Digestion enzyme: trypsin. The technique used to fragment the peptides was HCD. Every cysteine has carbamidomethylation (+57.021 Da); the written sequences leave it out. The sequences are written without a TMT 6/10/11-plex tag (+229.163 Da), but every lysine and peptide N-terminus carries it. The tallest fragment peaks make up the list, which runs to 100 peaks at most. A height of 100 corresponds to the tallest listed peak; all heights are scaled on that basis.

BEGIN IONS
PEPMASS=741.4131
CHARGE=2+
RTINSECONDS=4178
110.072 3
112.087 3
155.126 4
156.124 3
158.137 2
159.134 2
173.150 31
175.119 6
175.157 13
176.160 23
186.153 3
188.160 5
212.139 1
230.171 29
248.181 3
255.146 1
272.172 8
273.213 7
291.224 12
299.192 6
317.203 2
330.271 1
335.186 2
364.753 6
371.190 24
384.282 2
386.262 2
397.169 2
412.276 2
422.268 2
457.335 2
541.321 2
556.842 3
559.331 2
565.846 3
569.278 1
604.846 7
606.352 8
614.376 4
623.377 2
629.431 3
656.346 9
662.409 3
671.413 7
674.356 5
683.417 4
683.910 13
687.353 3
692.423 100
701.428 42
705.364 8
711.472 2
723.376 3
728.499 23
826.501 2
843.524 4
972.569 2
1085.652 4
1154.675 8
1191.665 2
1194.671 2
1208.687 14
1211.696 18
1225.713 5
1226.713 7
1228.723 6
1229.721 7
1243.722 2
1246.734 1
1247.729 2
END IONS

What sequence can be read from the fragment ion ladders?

At charge 2+, a precursor m/z of 741.4131 gives a neutral mass of 1480.812 Da.

y series read C-terminus first; origin at water plus a proton (19.018):
y1 175.119: +156.101 = R
y2 272.172: +97.053 = P
y3 629.431: +357.259 = K(+229.16)
y4 728.499: +99.068 = V
y5 843.524: +115.025 = D
y6 972.569: +129.045 = E
y7 1085.652: +113.083 = L/I
Difference between MH+ and the last y ion: 396.17 = S(+79.97) with the terminal +229.16

The peptide comes out as S[+79.9663]LEDVKPR, calculated mass 1480.806 Da. The masses do not tell L from I, so that choice is not read from the ladders.

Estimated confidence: 0.99
Labelled peaks: precursor-H3PO4++ (692.423); cleaved tag (230.171); y(4)+ (728.499); b(4)-H3PO4+ (656.346); y(2)+ (272.172); y(1)+ (175.119); y(4)++ (364.753); y(7)+ (1085.652); y(5)+ (843.524); imm R-NH3 (112.087); b(6)-H3PO4++ (556.842); y(3)+ (629.431); y(4)-NH3+ (711.472); b(2)-H3PO4+ (412.276); y(6)+ (972.569); y(5)-NH3+ (826.501); b(3)-H3PO4+ (541.321); b(1)+ (397.169); y(5)++ (422.268); y(2)-NH3+ (255.146)